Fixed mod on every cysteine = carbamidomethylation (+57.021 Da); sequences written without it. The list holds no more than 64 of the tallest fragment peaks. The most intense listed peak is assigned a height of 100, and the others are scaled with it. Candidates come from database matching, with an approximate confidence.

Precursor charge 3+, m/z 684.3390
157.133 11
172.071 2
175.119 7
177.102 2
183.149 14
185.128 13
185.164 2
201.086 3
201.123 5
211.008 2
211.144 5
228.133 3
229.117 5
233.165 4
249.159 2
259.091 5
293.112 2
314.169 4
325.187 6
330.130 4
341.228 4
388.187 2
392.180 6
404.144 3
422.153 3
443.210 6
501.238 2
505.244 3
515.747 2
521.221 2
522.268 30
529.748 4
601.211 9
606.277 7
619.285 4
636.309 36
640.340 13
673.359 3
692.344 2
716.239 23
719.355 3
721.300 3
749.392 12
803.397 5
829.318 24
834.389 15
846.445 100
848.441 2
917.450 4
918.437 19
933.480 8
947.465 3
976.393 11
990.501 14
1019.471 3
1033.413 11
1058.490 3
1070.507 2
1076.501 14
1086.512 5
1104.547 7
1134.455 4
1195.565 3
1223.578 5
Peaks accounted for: y1+ = 175.119; y4+ = 522.268; y5+ = 636.309; y6+ = 749.392; y7+ = 846.445; y8+ = 933.480; y9+ = 990.501; y10+ = 1104.547; b2+ = 185.128; b3+ = 314.169; b4+ = 443.210; b5+ = 606.277; b6+ = 719.355; b7+ = 834.389; b8+ = 947.465; y4-NH3+ = 505.244; y5-NH3+ = 619.285; a2+ = 157.133; internal-NG = 172.071; internal-PI-CO = 183.149; internal-AE = 201.086; internal-LD-CO = 201.123; internal-PI = 211.144; internal-IN = 228.133; internal-LD = 229.117; internal-EE = 259.091; internal-EY = 293.112; internal-PIN = 325.187; internal-AEE = 330.130; internal-YLD = 392.180; internal-EEY-H2O = 404.144; internal-EEY = 422.153; internal-EYLD = 521.221
Shortlist:
* LAEEYLDINGSPINPYSR - 99%
Modifications: none | Molecular formula: C91H139N23O31 | Monoisotopic mass: 2050.0007 Da | Precursor error: -2.7 ppm | Bond coverage: 14 of 17 | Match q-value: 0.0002 | Cleavage: one end was not made by the enzyme | Residues whose order the peaks leave open: L1-A2, P15-S17

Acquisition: The sample under study is from Sordaria macrospora. Sample details: strain: R19027 (wild type); genotype: wild type; genome: PRJNA391581; material: mycelium; time: 7 days; medium: BMM liquid medium; method: trypsin digestion, pH 8. The digesting enzyme was trypsin.